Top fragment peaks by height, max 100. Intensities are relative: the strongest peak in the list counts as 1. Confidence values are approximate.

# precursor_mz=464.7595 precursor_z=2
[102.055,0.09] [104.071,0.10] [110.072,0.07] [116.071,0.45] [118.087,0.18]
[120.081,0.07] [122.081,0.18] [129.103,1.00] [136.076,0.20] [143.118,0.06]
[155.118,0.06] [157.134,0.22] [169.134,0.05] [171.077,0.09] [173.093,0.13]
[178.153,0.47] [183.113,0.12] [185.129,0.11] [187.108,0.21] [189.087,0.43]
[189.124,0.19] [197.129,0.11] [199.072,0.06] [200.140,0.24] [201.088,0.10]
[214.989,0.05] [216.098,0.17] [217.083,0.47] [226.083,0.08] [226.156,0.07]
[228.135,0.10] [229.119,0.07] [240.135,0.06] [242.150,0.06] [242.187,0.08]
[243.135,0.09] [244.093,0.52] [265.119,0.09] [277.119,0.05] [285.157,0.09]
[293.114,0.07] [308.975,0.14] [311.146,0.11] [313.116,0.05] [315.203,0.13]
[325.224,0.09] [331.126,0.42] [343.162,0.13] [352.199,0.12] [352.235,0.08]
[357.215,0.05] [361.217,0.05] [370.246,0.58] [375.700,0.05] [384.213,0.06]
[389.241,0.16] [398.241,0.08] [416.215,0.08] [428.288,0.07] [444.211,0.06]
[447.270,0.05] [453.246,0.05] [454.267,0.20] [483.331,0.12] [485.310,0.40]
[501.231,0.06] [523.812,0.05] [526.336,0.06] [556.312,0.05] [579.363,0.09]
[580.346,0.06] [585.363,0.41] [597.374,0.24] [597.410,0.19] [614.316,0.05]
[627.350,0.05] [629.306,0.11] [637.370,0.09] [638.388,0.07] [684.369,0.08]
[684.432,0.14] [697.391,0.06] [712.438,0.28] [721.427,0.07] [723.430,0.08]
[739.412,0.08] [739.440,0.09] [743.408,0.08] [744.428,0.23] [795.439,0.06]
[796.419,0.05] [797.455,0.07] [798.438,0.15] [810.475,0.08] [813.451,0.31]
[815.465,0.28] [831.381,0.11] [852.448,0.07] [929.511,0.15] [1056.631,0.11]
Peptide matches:
  SENIGLKAP [very strong, 99%]
Modifications: none
Elemental formula: C40H69N11O14
Precursor error: +2.0 ppm
Share of listed intensity explained: 31%
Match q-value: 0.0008
Source protein: Tesmin (TESMIN, Q9Y4I5)
Location: 30-38
Species: Homo sapiens
Measured neutral mass: 927.504 Da
Fragment annotation:
116.07: y1 +P
187.11: y2 +A
315.20: y3 +K
428.29: y4 +L
485.31: y5 +G
712.44: y7 +NI
217.08: b2 +SE
331.13: b3 +N
444.21: b4 +I
501.23: b5 +G
614.32: b6 +L
813.45: b8 +KA
199.07: b2-H2O
313.12: b3-H2O
795.44: b8-H2O
796.42: b8-NH3
189.09: a2
416.22: a4
285.16: NIG internal
370.25: GLKA internal
398.24: NIGL internal
102.06: imm(E)

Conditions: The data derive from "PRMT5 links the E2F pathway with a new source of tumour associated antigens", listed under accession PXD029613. Sample species: Homo sapiens. Recorded for this sample: strain: HCT116; material: colon cancer cells. Proteolytic digestion was not part of the sample preparation. Spectrometer: Orbitrap Fusion Lumos.